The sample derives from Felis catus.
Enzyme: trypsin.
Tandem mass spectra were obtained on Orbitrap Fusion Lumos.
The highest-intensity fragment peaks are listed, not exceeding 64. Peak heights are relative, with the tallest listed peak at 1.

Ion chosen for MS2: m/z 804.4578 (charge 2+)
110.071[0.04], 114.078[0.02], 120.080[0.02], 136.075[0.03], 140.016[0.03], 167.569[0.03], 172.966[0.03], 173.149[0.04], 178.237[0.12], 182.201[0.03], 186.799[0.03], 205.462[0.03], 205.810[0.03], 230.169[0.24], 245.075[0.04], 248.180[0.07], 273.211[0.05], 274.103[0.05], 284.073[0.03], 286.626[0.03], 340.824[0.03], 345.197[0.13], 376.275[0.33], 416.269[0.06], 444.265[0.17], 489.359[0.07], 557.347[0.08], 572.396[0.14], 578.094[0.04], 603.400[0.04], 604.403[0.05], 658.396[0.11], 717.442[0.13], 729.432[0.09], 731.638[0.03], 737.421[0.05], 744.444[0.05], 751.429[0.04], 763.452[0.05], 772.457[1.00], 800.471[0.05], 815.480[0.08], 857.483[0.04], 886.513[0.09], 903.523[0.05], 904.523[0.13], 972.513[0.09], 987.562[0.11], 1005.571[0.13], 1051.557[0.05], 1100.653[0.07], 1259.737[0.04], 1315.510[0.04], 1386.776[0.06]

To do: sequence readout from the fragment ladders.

The precursor, m/z 804.4578 with charge state 2+, has neutral mass 1606.901 Da.

Reading the y ions from the C-terminus, with water plus a proton (19.018) as the start:
y1 376.275: +357.257 = K(+229.16)
y2 489.359: +113.084 = L/I
y(n) 1051.557: +562.198 = an open gap
Final y -> MH+: 556.35 = an open gap

Reading from the N-terminal end, the b series starts at a proton (1.007):
b1 345.197: +344.190 = D with the terminal +229.16
b2 444.265: +99.068 = V
b3 557.347: +113.082 = L/I
b4 658.396: +101.049 = T
b5 729.432: +71.036 = A
b6 800.471: +71.039 = A
b7 857.483: +57.012 = G
b8 972.513: +115.030 = D
Spacing between the final b ion and MH+ minus water: 617.38 = an open gap

Joining the ladders at b 972.513 and y 489.359: 147.04 = M(+15.99)

The matched sequence, (+229.16)-DVITAAGDM(+15.99)LK(+229.16), has a theoretical mass of 1606.901 Da. These steps cannot tell L from I.

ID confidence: secure
Ions assigned:
whole tag: 230.169
b1: 345.197
y1: 376.275
a2: 416.269
b2: 444.265
y2: 489.359
b3: 557.347
y3-CH4SO: 572.396
b4: 658.396
b5: 729.432
y5-CH4SO: 744.444
precursor-CH4SO(2+): 772.457
b6: 800.471
y6-CH4SO: 815.480
b7: 857.483
y7-CH4SO: 886.513
b8: 972.513
y8-CH4SO: 987.562
y8: 1051.557
y9-CH4SO: 1100.653